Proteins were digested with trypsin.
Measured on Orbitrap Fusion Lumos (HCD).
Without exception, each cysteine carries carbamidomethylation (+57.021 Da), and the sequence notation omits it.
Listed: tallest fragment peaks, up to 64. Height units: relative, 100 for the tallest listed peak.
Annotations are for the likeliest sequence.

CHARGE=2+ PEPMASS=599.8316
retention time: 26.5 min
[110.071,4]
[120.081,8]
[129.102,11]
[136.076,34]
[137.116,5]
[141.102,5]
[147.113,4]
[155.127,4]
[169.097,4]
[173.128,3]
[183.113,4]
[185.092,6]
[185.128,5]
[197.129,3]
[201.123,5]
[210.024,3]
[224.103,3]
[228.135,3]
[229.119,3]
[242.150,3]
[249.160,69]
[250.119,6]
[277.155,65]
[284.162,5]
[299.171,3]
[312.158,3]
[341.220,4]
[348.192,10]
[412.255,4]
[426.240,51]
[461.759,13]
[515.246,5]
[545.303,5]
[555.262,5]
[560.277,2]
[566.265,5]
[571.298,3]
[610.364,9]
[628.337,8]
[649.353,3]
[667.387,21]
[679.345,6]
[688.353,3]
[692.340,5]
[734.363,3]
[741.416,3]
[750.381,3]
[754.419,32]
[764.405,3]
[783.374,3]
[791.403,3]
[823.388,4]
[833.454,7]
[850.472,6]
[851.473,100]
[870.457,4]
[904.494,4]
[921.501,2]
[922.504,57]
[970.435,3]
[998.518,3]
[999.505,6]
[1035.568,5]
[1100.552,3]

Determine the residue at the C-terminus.
Lysine (K)

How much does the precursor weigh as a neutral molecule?
A neutral mass of 1197.649 Da follows from (m/z − 1.00728) × 2.

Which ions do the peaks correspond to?
imm. Y 136.08; y1-H2O 137.12; int. AP-CO 141.10; y1 155.13; int. AP 169.10; int. PS 185.09; int. LA 185.13; a2 249.16; b2 277.16; b3 348.19; y9^2 426.24; y10^2 461.76; y6 610.36; y7 667.39; y8 754.42; y9-H2O 833.45; y9 851.47; y10-H2O 904.49; y10 922.50

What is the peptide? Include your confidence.
YLAPSGPSGTLK[Label:13C(6)15N(2)]
Certainty: 0.99

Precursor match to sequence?
Error +0.1 ppm vs. calculated m/z 599.8315.